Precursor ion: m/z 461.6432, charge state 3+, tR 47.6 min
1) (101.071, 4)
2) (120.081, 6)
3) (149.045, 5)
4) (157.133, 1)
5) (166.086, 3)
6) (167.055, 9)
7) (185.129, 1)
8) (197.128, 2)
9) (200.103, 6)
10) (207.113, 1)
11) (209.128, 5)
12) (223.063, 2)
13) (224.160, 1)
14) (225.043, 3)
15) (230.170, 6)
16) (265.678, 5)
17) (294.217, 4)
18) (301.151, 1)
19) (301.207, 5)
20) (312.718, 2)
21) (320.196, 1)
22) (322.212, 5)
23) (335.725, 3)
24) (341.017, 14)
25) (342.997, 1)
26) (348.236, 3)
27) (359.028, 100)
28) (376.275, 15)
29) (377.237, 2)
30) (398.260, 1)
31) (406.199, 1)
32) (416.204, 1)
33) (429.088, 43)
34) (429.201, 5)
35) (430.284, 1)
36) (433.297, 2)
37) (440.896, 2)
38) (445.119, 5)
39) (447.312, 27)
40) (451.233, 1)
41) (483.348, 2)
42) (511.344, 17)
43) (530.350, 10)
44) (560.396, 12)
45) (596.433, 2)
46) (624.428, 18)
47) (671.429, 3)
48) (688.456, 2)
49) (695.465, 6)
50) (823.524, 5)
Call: (+229.16)-APLLAQLAK(+229.16)
Probability correct: 99%
Modified residues: a TMT 6/10/11-plex tag on the N-terminus and a TMT 6/10/11-plex tag on K9 | Precursor error: +1.1 ppm | Explained intensity: 33% | Bonds covered: 8 of 8 | Measured neutral mass: 1381.908 Da | Order taken from the database: none
Peak assignments: 376.275 -> y1, 447.312 -> y2, 224.160 -> y2²⁺, 560.396 -> y3, 688.456 -> y4, 301.207 -> b1, 398.260 -> b2, 511.344 -> b3, 624.428 -> b4, 695.465 -> b5, 823.524 -> b6, 430.284 -> y2-NH3, 671.429 -> y4-NH3, 483.348 -> a3, 596.433 -> a4, 101.071 -> immonium Q, 230.170 -> intact tag

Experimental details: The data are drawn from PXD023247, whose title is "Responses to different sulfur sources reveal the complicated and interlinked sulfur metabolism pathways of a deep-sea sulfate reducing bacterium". Origin (species): Oceanidesulfovibrio marinus. Sample details: run type: fraction series; strain: CS1; material: cells. Digest: trypsin. The fragmentation method was HCD, and the measurements were made on Q Exactive Plus.